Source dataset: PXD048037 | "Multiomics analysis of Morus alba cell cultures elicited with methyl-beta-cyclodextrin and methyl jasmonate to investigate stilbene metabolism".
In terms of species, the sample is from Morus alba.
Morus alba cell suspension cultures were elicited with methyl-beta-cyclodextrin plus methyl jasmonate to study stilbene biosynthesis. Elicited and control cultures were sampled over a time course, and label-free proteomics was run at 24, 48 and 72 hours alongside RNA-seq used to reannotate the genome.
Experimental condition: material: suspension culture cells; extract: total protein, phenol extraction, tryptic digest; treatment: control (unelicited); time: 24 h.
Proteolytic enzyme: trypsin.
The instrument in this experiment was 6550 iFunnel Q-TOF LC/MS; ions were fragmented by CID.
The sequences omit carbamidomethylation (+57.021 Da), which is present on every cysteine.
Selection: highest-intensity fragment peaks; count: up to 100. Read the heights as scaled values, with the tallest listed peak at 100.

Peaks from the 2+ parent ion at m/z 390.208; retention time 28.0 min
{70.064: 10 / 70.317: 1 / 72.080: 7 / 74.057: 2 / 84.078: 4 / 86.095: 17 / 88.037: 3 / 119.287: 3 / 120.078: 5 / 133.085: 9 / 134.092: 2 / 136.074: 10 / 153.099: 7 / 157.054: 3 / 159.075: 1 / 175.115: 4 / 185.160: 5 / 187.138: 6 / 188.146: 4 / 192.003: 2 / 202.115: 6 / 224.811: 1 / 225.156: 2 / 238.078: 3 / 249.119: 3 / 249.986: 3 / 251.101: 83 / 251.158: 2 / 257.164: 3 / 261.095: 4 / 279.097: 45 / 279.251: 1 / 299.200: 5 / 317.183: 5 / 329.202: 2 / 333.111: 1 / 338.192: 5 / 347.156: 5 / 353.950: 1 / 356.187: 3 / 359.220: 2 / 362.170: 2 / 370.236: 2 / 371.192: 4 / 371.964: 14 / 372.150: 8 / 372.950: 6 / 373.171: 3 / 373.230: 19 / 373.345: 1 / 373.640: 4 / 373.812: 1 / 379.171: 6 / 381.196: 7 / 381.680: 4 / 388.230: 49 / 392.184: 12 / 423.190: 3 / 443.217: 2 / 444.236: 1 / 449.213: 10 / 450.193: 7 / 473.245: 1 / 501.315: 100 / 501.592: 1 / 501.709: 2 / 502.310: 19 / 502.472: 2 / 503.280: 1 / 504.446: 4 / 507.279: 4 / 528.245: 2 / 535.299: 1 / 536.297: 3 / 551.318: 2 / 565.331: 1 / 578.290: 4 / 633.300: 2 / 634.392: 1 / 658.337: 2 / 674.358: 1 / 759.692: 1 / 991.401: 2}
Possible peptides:
1. DYLGGVR, very low, 30%
Assigned peaks:
| m/z | ion |
|---|---|
| 72.080 | imm V |
| 86.095 | imm L/I |
| 136.074 | imm Y |
| 251.101 | a2 |
| 251.158 | y5^2 |
| 257.164 | y2-17 |
| 279.097 | b2 |
| 381.196 | p-18^2 |
| 388.230 | y4 |
| 392.184 | b3 |
| 501.315 | y5 |